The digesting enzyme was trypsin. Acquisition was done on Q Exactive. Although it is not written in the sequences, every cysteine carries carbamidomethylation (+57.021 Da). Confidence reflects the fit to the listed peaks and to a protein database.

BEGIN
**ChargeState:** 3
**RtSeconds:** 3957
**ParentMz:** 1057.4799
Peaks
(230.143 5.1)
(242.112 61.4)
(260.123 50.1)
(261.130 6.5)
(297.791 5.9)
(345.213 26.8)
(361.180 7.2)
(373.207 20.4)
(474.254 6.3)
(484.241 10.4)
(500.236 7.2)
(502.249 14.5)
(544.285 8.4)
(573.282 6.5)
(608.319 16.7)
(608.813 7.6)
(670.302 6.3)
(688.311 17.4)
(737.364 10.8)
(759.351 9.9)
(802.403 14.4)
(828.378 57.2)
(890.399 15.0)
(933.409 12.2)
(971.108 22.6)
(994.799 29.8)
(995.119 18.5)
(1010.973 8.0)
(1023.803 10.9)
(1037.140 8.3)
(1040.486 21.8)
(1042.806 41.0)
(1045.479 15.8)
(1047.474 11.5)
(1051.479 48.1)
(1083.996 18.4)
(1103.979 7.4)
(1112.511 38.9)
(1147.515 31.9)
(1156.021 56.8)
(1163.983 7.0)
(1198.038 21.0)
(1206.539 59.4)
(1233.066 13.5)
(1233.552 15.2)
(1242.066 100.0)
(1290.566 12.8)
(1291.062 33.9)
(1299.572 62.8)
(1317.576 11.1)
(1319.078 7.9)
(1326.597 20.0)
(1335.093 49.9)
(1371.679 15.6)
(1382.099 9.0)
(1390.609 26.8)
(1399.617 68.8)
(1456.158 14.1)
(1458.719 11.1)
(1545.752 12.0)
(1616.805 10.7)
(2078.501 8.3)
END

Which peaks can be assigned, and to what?
230.143 [y3++], 242.112 [b3-H2O], 260.123 [b3], 345.213 [a4], 373.207 [b4], 474.254 [a5], 484.241 [b5-H2O], 502.249 [b5], 544.285 [y8++], 573.282 [b6], 608.319 [y9++], 670.302 [b7-H2O], 688.311 [b7], 737.364 [y11++], 759.351 [b8], 971.108 [y26+++], 1023.803 [y28+++], 1040.486 [y17++], 1051.479 [prec-H2O+++], 1083.996 [y18++], 1103.979 [y19-NH3++], 1112.511 [y19++], 1147.515 [y20-NH3++], 1156.021 [y20++], 1198.038 [y21-NH3++], 1206.539 [y21++], 1233.066 [y22-H2O++], 1233.552 [y22-NH3++], 1242.066 [y22++], 1290.566 [y23-H2O++], 1291.062 [y23-NH3++], 1299.572 [y23++], 1326.597 [y24-NH3++], 1335.093 [y24++], 1390.609 [y25-H2O++], 1399.617 [y25++], 1456.158 [y26++]

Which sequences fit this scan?
* TSAIEADATSGSGSTTMEEEQRQQSERQR	firm